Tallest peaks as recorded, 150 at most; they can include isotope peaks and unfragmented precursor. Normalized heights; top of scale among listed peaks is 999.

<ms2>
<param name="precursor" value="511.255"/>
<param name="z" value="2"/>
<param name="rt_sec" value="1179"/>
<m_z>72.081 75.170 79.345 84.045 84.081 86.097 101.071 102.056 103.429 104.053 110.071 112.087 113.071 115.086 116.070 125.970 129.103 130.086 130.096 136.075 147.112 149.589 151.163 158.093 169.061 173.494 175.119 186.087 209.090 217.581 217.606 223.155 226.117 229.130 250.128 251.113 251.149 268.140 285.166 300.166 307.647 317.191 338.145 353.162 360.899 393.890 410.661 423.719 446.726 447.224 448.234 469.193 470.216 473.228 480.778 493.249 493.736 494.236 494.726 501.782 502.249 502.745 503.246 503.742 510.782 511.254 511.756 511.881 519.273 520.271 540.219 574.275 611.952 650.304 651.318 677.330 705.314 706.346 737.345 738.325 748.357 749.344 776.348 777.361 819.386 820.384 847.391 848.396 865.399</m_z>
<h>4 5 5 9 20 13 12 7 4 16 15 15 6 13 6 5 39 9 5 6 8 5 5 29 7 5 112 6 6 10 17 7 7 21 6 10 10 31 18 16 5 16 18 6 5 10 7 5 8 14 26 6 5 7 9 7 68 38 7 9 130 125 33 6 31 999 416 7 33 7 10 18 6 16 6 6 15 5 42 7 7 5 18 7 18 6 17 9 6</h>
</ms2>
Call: QRSMAMAAR
Estimated confidence: 0.99
Modifications: none
Chemical formula: C39H72N16O12S2
Calculated mass: 1020.4957 Da
Source protein: Myosin-9 (Myh9, Q8VDD5)
Protein positions: 1604-1612
Precursor neutral mass: 1020.495 Da
Residues whose order the peaks leave open: none
Ion assignments: Imm-Q-NH3 at 84.05 | a1 at 101.07 | Imm-M at 104.05 | Imm-R-NH3 at 112.09 | y1-NH3 at 158.09 | y1 at 175.12 | y2-NH3 at 229.13 | b2-NH3 at 268.14 | b2 at 285.17 | y3-NH3 at 300.17 | y3 at 317.19 | b6 2+ at 353.16 | y8 2+ at 447.22 | y4 at 448.23 | prec-H2O 2+ at 502.25 | prec 2+ at 511.25 | prec 2+ M+1 at 511.76 | y5 at 519.27 | y5 M+1 at 520.27 | b5 at 574.28 | y6 at 650.30 | b6 at 705.31 | y7 at 737.35 | a7 at 748.36 | b7 at 776.35 | b8 at 847.39 | b8 M+1 at 848.40

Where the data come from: Organism(s): Mus musculus. Conditions of this sample: strain: NRAS-mutated mouse melanoma cells; material: cultured melanoma cells; medium: HAM F-12 with 10% fetal bovine serum; extract: anti-ARAF immunoprecipitation, on-bead tryptic digest. enzyme=trypsin. The spectra come from Q Exactive HF-X, and fragmentation was by HCD.